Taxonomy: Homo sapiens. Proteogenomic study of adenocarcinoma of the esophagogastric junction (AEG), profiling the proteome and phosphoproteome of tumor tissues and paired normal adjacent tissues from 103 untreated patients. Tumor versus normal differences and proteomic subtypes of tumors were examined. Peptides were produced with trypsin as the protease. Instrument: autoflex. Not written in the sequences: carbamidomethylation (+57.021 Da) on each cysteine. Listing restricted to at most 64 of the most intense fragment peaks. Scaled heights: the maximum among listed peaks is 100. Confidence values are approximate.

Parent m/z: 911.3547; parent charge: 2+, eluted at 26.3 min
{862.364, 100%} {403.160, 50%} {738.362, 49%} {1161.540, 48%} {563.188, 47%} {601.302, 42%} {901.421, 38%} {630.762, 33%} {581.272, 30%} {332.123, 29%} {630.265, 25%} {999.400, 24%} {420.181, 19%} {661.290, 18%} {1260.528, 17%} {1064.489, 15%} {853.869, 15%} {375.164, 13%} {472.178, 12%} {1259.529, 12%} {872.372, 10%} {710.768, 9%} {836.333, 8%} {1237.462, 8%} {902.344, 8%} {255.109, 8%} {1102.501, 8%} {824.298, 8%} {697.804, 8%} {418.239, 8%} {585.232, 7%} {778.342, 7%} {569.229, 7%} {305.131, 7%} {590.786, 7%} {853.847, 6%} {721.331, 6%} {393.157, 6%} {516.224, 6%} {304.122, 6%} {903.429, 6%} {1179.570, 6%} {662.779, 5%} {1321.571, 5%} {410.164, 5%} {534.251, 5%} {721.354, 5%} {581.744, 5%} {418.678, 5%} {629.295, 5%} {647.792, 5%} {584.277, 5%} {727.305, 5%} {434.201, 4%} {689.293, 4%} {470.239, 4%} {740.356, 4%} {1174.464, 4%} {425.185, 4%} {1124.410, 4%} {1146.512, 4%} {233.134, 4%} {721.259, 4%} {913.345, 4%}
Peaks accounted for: 332.123 (b3); 375.164 (a4); 403.160 (b4); 418.239 (y3); 563.188 (b5); 581.272 (y9-H3PO4++); 581.744 (y8++); 585.232 (y4); 601.302 (y5-H3PO4); 630.265 (y9++); 630.762 (y9++ 13C); 661.290 (y10-H3PO4++); 738.362 (y6-H3PO4); 778.342 (y12-H3PO4++); 824.298 (b13++); 836.333 (y6); 862.364 (prec-H3PO4++); 901.421 (y7-H3PO4); 902.344 (prec-H2O++); 999.400 (y7); 1064.489 (y8-H3PO4); 1161.540 (y9-H3PO4); 1237.462 (b10); 1259.529 (y9); 1260.528 (y9 13C); 1321.571 (y10-H3PO4)
Putative peptide: [-17.0265]-QGYACPYYHNS[+79.9663]KDR, probability 99%
Formula: C76H105N22O27PS; Theoretical neutral mass: 1820.6978 Da; Bonds covered: 9 of 13; Protein match: RING finger protein unkempt homolog (UNK, Q9C0B0); Residues: 230-243; Measured neutral mass: 1820.695 Da